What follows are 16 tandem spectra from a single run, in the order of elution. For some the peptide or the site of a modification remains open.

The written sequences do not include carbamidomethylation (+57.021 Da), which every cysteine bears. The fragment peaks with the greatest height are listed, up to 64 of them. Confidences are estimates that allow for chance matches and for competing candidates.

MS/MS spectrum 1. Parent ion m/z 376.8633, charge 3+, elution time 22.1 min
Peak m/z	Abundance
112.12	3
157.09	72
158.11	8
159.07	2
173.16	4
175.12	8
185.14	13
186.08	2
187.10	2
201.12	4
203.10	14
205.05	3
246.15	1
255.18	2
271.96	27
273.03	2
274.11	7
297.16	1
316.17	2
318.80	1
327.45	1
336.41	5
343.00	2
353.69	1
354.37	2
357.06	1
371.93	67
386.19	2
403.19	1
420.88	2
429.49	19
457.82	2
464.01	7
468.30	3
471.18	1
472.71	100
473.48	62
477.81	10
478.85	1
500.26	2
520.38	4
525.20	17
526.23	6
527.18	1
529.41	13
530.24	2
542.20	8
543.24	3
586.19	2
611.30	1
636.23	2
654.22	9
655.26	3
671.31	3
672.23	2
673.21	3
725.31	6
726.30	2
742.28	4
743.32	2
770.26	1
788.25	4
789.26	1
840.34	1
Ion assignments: {"a2 or y1-H2O": 157.09, "y1": 175.12, "b2": 185.14, "b3 or y2": 271.96, "y6++": 336.41, "y7++": 371.93, "y8++ or b9++": 429.49, "y9++": 472.71, "b10++": 477.81, "y5-NH3": 525.20, "y5-NH3 isotope": 526.23, "y10++": 529.41, "y5": 542.20, "y5 isotope": 543.24, "y6-NH3": 654.22, "y6-NH3 isotope": 655.26, "y6": 671.31, "y6 isotope": 672.23, "y7-NH3": 725.31, "y7-NH3 isotope": 726.30, "y7": 742.28, "y7 isotope": 743.32}
Peptide: ALSDAEGGRPR
Probability correct: 99%
Calculated mass: 1127.5683 Da | Intensity explained: 69% | Cleavages seen: 6 of 10 | Organism: Sus scrofa | Neutral mass: 1127.568 Da

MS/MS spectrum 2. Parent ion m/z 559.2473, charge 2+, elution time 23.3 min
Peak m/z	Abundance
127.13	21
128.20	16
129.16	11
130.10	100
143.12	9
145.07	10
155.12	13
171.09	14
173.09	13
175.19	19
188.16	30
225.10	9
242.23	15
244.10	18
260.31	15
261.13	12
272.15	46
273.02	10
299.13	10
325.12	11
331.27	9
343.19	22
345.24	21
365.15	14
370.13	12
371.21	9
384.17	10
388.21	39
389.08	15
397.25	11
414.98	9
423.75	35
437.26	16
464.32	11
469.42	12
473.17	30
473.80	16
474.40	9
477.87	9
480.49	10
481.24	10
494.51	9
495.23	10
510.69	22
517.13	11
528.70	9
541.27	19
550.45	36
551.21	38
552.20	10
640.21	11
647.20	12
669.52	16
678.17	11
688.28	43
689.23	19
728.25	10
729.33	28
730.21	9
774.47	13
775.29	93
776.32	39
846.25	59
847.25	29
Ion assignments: {"a2": 145.07, "b2-H2O": 155.12, "b2": 173.09, "y1": 175.19, "a3": 244.10, "b3": 272.15, "b4-H2O": 325.12, "b4": 343.19, "y6++": 388.21, "y7++": 423.75, "y3": 437.26, "p-H2O++": 550.45, "y4": 551.21, "y4 isotope": 552.20, "y5": 688.28, "y5 isotope": 689.23, "y6": 775.29, "y6 isotope": 776.32, "y7": 846.25, "y7 isotope": 847.25}
Peptide: GDVASHNMMR
Probability correct: 95%
Calculated mass: 1116.4804 Da | Intensity explained: 47% | Cleavages seen: 7 of 9 | Organism: Sus scrofa | Neutral mass: 1116.480 Da

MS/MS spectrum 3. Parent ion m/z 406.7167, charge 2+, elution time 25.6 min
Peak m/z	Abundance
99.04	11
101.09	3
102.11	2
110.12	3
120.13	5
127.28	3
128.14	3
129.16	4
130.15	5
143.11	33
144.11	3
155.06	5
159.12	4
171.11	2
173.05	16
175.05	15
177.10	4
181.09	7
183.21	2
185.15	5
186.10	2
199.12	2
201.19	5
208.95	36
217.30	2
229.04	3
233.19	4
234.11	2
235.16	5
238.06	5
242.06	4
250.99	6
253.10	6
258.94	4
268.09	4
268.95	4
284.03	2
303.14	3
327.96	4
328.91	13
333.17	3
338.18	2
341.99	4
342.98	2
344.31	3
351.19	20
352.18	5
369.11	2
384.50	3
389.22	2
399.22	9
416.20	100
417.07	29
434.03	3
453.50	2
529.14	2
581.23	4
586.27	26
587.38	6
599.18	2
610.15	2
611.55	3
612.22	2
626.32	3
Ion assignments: -
Peptide: not identified
Neutral mass: 811.419 Da

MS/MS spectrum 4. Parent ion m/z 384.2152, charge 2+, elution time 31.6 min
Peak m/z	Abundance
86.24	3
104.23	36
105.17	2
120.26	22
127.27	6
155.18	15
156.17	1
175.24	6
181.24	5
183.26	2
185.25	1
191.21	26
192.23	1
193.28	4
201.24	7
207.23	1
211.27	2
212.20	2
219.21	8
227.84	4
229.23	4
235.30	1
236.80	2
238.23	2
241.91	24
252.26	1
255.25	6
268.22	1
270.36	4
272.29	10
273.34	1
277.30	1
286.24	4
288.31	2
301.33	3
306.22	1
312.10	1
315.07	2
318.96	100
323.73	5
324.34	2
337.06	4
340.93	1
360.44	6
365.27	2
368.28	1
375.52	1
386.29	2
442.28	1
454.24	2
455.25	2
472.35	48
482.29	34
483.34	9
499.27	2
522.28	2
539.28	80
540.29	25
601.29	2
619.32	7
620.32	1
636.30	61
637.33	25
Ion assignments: {"imm L/I": 86.24, "y1": 175.24, "a2": 201.24, "b2": 229.23, "y4++": 241.91, "y2-NH3": 255.25, "y5++": 270.36, "y2": 272.29, "b3": 286.24, "y6++": 318.96, "b4-H2O": 365.27, "y4": 482.29, "y4 isotope": 483.34, "y5-NH3": 522.28, "y5": 539.28, "y5 isotope": 540.29, "y6-NH3": 619.32, "y6-NH3 isotope": 620.32, "y6": 636.30, "y6 isotope": 637.33}
Peptide: MPGPLPR
Probability correct: 75%
Competing matches: other (25%)
Neutral mass: 766.416 Da

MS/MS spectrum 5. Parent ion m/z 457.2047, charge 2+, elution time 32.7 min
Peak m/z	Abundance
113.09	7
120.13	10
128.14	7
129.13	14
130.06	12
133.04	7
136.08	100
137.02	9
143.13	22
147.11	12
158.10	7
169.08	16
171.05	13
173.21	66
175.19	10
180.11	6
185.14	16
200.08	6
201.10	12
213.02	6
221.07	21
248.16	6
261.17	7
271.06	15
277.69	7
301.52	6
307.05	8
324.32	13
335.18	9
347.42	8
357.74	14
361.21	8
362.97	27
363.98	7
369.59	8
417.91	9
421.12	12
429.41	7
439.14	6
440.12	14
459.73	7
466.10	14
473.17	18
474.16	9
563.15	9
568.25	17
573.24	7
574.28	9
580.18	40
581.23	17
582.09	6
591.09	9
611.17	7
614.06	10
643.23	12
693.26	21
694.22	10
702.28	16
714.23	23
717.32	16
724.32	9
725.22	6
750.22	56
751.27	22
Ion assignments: {"y1-NH3": 158.10, "y1": 175.19, "b2": 221.07, "y2": 335.18, "y3": 466.10, "y4-NH3": 563.15, "y4": 580.18, "y4 isotope": 581.23, "y5": 693.26, "y5 isotope": 694.22, "y6": 750.22, "y6 isotope": 751.27}
Peptide: YGLNMCR
Probability correct: 95%
Calculated mass: 912.3946 Da | Intensity explained: 25% | Cleavages seen: 6 of 6 | Neutral mass: 912.395 Da

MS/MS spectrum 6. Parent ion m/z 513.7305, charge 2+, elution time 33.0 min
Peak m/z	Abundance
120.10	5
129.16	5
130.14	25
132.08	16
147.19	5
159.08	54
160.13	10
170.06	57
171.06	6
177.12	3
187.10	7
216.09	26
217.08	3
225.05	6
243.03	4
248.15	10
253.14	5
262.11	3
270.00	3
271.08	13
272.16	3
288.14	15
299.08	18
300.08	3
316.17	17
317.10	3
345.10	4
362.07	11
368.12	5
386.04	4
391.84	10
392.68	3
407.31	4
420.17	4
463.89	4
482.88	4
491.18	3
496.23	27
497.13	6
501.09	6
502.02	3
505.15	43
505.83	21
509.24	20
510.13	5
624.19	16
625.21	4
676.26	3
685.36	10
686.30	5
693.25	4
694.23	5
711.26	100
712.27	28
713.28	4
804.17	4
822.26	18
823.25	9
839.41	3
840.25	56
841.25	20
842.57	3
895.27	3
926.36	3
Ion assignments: {"imm F": 120.10, "y1": 147.19, "y2": 248.15, "a2": 288.14, "b2-NH3": 299.08, "b2": 316.17, "y3-NH3": 345.10, "y3": 362.07, "y4-H2O": 491.18, "p-H2O++": 505.15, "y4": 509.24, "y4 isotope": 510.13, "y5": 624.19, "y5 isotope": 625.21, "y6-H2O": 693.25, "y6-NH3": 694.23, "y6": 711.26, "y6 isotope": 712.27, "y7-H2O": 822.26, "y7": 840.25, "y7 isotope": 841.25}
Peptide: WESDFNTK
Probability correct: 99%
Calculated mass: 1025.4454 Da | Intensity explained: 50% | Cleavages seen: 7 of 7 | Neutral mass: 1025.446 Da

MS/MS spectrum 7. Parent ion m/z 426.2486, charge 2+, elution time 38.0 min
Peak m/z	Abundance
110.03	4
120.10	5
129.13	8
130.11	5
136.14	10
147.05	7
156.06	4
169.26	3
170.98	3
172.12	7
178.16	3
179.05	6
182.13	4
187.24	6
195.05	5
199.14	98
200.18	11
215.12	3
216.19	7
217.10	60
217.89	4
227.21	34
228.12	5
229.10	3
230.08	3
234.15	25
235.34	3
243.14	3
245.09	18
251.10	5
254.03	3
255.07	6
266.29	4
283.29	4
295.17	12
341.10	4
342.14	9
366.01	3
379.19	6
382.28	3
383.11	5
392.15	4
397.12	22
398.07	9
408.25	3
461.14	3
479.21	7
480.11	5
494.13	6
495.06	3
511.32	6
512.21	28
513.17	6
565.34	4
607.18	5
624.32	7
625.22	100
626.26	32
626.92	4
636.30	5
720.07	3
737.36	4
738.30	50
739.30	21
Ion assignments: {"imm Y": 136.14, "y1": 147.05, "a2": 199.14, "y2-NH3": 217.10, "b2": 227.21, "y2": 234.15, "y3-H2O": 379.19, "y3": 397.12, "y4-H2O": 494.13, "y4": 512.21, "y4 isotope": 513.17, "y5": 625.22, "y5 isotope": 626.26, "y6": 738.30, "y6 isotope": 739.30}
Peptide: ILLDYSK
Probability correct: 98%
Calculated mass: 850.4800 Da | Intensity explained: 67% | Cleavages seen: 6 of 6 | Neutral mass: 850.483 Da

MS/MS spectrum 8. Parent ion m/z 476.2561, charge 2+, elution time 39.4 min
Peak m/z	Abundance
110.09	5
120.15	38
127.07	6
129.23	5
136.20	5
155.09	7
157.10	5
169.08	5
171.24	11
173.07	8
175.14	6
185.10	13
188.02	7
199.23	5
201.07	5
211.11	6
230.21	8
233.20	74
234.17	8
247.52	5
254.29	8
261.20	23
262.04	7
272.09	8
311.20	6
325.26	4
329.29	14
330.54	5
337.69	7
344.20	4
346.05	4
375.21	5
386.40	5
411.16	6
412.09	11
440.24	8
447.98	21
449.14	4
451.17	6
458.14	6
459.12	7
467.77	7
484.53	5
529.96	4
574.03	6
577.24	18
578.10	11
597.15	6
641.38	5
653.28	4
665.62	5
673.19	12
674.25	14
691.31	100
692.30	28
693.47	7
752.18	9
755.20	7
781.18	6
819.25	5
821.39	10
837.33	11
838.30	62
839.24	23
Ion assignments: {"imm F": 120.15, "y1-H2O": 157.10, "y1": 175.14, "a2": 233.20, "b2": 261.20, "y2": 272.09, "y3-H2O": 311.20, "y3": 329.29, "b3": 375.21, "y5": 577.24, "y6-H2O": 673.19, "y6-NH3": 674.25, "y6": 691.31, "y6 isotope": 692.30, "y7-NH3": 821.39, "y7": 838.30, "y7 isotope": 839.24}
Peptide: IFNTFGPR
Probability correct: 85%
Competing matches: other (15%)
Calculated mass: 950.4974 Da | Intensity explained: 58% | Cleavages seen: 6 of 7 | Neutral mass: 950.498 Da

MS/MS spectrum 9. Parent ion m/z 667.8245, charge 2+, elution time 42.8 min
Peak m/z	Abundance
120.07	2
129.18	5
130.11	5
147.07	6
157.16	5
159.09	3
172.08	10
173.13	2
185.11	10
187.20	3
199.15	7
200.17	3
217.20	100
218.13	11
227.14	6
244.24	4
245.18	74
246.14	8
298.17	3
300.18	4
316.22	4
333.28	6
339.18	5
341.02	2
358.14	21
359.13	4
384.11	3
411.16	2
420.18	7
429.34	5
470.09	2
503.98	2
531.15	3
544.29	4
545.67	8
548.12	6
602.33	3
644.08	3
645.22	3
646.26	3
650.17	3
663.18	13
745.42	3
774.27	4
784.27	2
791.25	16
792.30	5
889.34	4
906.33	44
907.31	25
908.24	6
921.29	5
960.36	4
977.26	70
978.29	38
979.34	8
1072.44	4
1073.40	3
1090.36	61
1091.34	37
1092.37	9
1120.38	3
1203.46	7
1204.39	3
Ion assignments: {"y1-NH3": 130.11, "y1": 147.07, "imm W": 159.09, "a2": 217.20, "b2-H2O": 227.14, "b2": 245.18, "y2": 333.28, "b3": 358.14, "b3 isotope": 359.13, "b4-H2O": 411.16, "y3": 420.18, "y4-NH3": 531.15, "b5": 544.29, "y9++": 545.67, "y4": 548.12, "y10++": 602.33, "y5": 663.18, "y6-NH3": 774.27, "y6": 791.25, "y6 isotope": 792.30, "y7-NH3": 889.34, "y7": 906.33, "y7 isotope": 907.31, "y8-NH3": 960.36, "y8": 977.26, "y8 isotope": 978.29, "y9-H2O": 1072.44, "y9": 1090.36, "y9 isotope": 1091.34, "y10": 1203.46, "y10 isotope": 1204.39}
Peptide: MLLADQDQSWK
Probability correct: 99%
Calculated mass: 1333.6336 Da | Intensity explained: 80% | Cleavages seen: 10 of 10 | Neutral mass: 1333.634 Da

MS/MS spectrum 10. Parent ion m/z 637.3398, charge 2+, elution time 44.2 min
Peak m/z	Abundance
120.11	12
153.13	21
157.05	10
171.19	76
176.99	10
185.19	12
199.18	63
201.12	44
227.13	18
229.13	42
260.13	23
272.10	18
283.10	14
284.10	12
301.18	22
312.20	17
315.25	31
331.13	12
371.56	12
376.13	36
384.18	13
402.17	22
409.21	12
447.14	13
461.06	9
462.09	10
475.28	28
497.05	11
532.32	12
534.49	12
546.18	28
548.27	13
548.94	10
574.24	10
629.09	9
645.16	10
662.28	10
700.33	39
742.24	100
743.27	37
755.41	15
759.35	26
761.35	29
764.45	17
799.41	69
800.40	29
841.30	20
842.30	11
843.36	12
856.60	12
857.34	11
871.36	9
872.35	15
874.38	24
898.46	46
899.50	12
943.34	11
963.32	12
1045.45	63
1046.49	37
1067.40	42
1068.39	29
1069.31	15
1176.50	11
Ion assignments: {"imm F": 120.11, "y1-H2O": 157.05, "a2": 201.12, "b2": 229.13, "y2": 272.10, "b3": 376.13, "a4": 447.14, "b4": 475.28, "b5": 574.24, "y6": 700.33, "a7": 761.35, "y7": 799.41, "y7 isotope": 800.40, "y8": 898.46, "y8 isotope": 899.50, "y9": 1045.45, "y9 isotope": 1046.49, "y10": 1176.50}
Peptide: PMFVVNTNVPR
Probability correct: 95%
Calculated mass: 1272.6649 Da | Intensity explained: 37% | Cleavages seen: 6 of 10 | Neutral mass: 1272.665 Da

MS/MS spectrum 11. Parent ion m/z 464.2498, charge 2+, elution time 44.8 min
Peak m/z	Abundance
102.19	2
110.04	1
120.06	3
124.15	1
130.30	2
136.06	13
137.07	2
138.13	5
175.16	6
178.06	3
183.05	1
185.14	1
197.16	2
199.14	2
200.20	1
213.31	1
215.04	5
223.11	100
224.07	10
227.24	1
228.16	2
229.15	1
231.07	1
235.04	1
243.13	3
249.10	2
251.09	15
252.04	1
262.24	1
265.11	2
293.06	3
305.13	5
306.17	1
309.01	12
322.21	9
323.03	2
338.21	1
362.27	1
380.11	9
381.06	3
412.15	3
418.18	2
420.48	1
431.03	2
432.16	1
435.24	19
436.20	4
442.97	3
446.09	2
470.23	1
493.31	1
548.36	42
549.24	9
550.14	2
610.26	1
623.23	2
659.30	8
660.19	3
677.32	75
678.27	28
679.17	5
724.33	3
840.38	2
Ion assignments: {"imm F": 120.06, "imm Y": 136.06, "y1": 175.16, "a2": 223.11, "b2": 251.09, "y2-NH3": 305.13, "y2": 322.21, "b3": 380.11, "b3 isotope": 381.06, "y3": 435.24, "y3 isotope": 436.20, "y4": 548.36, "y4 isotope": 549.24, "y5-H2O": 659.30, "y5-H2O isotope": 660.19, "y5": 677.32, "y5 isotope": 678.27, "y6": 840.38}
Peptide: SYEIIFR
Probability correct: 95%
Calculated mass: 926.4862 Da | Intensity explained: 77% | Cleavages seen: 6 of 6 | Neutral mass: 926.485 Da

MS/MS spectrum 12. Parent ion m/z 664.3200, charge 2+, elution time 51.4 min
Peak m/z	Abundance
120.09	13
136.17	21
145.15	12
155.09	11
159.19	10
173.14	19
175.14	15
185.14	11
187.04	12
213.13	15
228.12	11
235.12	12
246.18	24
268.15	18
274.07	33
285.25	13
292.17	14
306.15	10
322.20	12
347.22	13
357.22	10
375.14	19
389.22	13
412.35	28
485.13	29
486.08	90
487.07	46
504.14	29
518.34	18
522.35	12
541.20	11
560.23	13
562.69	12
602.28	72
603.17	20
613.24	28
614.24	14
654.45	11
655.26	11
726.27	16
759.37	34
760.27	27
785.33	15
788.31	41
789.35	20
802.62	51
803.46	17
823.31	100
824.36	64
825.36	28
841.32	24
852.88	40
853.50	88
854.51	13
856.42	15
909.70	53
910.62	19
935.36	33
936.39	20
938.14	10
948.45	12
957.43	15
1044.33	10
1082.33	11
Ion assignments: {"imm F": 120.09, "b2": 145.15, "imm W": 159.19, "y2-H2O or b3-H2O": 228.12, "y2": 246.18, "b4-H2O": 375.14, "y6": 602.28, "y6 isotope": 603.17, "p-H2O++": 655.26, "b6": 726.27, "y7": 788.31, "y7 isotope": 789.35, "b7": 823.31, "b7 isotope": 824.36, "y8": 935.36, "y8 isotope": 936.39, "b10": 1082.33}
Peptide: SGTFFWPGSDVK
Probability correct: 99%
Calculated mass: 1326.6245 Da | Intensity explained: 32% | Cleavages seen: 6 of 11 | Organism: Sus scrofa | Neutral mass: 1326.625 Da

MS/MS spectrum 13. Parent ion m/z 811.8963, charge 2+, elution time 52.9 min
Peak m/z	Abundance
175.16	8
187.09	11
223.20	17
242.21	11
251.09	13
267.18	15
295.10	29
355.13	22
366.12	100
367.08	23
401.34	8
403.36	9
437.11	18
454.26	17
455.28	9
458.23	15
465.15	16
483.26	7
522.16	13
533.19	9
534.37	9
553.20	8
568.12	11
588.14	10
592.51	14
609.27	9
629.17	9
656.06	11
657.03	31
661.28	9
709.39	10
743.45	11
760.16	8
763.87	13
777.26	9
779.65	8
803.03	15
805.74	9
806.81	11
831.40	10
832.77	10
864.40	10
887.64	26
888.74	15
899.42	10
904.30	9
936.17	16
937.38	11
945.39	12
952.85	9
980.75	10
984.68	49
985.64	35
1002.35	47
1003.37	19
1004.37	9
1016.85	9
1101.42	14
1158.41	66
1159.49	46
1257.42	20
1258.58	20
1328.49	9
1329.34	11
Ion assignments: {"y1": 175.16, "a2": 267.18, "b2": 295.10, "b3": 366.12, "b3 isotope": 367.08, "a4": 437.11, "b4": 465.15, "b5": 522.16, "y12++": 629.17, "y5": 661.28, "y6": 760.16, "p-H2O++": 803.03, "y7": 831.40, "y8": 945.39, "y9": 1002.35, "y9 isotope": 1003.37, "y10": 1101.42, "y11": 1158.41, "y11 isotope": 1159.49, "y12": 1257.42, "y13": 1328.49}
Peptide: M(+15.99)FAVGVGNAVEDELR
Probability correct: 99%
Calculated mass: 1621.7770 Da | Intensity explained: 47% | Cleavages seen: 10 of 14 | Organism: Sus scrofa | Neutral mass: 1621.778 Da

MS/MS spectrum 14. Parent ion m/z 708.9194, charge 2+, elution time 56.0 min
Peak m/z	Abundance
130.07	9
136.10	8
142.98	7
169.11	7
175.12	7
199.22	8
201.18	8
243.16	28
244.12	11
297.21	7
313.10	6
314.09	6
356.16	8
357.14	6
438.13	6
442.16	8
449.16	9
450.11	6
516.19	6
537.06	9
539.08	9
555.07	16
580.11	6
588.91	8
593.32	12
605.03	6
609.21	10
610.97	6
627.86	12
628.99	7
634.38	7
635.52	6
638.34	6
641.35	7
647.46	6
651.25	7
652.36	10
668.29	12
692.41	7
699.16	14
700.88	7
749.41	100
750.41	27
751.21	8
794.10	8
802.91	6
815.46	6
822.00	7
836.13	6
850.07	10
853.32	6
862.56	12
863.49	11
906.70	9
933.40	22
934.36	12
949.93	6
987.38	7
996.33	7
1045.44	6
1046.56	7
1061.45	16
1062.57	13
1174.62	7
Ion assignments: {"y1": 175.12, "b2": 243.16, "b3": 356.16, "y4": 442.16, "b5-H2O": 537.06, "b5": 555.07, "y6-H2O": 634.38, "b6-NH3": 651.25, "y6": 652.36, "b6": 668.29, "y7": 749.41, "y7 isotope": 750.41, "y8": 862.56, "y9": 933.40, "y9 isotope": 934.36, "y10": 1061.45, "y10 isotope": 1062.57, "y11": 1174.62}
Peptide: NQLQALPPLPGLR
Probability correct: 99%
Calculated mass: 1415.8249 Da | Intensity explained: 48% | Cleavages seen: 8 of 12 | Neutral mass: 1415.824 Da

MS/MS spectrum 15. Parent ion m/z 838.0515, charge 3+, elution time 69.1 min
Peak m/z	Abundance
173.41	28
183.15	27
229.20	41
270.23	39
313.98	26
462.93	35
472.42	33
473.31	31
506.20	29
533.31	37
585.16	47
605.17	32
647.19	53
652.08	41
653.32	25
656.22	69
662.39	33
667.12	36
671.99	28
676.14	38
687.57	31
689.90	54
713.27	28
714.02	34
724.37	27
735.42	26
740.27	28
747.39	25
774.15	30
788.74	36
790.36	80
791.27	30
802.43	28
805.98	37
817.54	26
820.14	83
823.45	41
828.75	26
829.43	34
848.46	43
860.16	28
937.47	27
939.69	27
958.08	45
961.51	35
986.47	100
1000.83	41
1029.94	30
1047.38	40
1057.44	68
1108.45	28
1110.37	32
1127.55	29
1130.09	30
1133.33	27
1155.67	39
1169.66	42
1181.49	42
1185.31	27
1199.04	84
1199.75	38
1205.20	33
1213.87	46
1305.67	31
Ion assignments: -
Peptide: no reliable match
Neutral mass: 2511.133 Da

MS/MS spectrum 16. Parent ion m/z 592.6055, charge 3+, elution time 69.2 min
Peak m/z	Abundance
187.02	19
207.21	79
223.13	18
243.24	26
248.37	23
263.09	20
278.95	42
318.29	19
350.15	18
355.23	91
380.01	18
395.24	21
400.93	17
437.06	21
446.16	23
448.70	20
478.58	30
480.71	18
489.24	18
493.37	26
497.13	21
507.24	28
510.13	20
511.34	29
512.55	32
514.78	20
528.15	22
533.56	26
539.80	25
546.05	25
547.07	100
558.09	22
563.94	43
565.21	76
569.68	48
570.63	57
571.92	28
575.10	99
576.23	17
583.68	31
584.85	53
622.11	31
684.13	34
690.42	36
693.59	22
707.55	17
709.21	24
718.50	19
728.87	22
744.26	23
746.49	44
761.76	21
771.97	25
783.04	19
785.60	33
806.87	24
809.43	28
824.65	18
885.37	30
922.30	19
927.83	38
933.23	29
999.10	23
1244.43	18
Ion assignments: -
Peptide: unidentified
Neutral mass: 1774.795 Da

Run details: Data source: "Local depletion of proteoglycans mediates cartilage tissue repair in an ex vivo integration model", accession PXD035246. Sample species: Sus scrofa domesticus. Sample conditions: material: articular cartilage explant; medium: SILAC DMEM with 10% dialyzed FBS, heavy arginine and lysine. The sample was digested using trypsin. MS instrument: Orbitrap Fusion Lumos | fragmentation: HCD. MS2 resolution: low (0.5 m/z tolerance).